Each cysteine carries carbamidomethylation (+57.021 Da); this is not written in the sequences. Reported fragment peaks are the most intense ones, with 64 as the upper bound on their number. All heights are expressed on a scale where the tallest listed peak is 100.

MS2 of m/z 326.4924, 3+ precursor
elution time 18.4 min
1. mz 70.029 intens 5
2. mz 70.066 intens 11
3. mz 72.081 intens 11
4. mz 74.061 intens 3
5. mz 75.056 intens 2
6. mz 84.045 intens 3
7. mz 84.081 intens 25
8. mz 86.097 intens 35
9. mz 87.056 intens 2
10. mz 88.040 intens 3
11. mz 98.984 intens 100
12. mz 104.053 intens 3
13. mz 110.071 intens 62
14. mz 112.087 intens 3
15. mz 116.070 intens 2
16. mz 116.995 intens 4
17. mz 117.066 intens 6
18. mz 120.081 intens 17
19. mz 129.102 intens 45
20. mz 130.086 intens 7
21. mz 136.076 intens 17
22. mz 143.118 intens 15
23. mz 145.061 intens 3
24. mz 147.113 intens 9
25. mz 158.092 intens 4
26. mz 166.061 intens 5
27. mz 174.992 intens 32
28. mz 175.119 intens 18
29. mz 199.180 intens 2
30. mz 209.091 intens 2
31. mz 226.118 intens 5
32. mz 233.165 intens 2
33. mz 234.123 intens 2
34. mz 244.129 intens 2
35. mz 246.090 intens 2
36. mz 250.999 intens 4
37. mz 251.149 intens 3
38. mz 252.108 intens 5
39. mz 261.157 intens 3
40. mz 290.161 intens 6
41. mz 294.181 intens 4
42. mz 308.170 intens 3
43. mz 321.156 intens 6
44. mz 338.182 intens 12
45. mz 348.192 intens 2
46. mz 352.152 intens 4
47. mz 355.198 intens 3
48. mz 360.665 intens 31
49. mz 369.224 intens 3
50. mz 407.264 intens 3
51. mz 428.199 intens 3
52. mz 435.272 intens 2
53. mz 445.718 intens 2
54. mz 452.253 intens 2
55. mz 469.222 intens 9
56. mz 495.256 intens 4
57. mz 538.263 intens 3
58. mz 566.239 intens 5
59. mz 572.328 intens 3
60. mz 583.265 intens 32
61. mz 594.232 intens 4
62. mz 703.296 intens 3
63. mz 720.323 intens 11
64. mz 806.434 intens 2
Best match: SGIHNMYR
Probability: 0.99
Modified residues: none | Chemical formula: C41H64N14O12S | Monoisotopic mass: 976.4549 Da | Mass error: +0.5 ppm | Share of listed intensity explained: 43% | Cleavages seen: 7 of 7 | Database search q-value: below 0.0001 | From protein: 60S ribosomal protein L18a (MEDL_65605, A0A8S3V934) | Position in protein: 88-95 | Organism: Mytilus edulis | Stretches of unproven order: none
Peak labels: 175.119 y1; 338.182 y2; 469.222 y3; 583.265 y4; 720.323 y5; 360.665 y5++; 445.718 y7++; 145.061 b2; 158.092 y1-NH3; 321.156 y2-NH3; 566.239 y4-NH3; 703.296 y5-NH3; 352.152 y5-NH3++; 117.066 a2; 246.090 internal NM; 251.149 internal IH; 252.108 internal HN; 308.170 internal GIH; 86.097 imm. L/I; 87.056 imm. N; 104.053 imm. M; 110.071 imm. H; 112.087 imm. R-NH3; 136.076 imm. Y

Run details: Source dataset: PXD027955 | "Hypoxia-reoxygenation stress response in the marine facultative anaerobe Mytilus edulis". Taxon: Mytilus edulis. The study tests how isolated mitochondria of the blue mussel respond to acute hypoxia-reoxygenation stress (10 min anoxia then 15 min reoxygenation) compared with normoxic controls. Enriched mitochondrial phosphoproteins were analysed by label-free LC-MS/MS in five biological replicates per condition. Digested with trypsin. Note that the instrument was Q Exactive.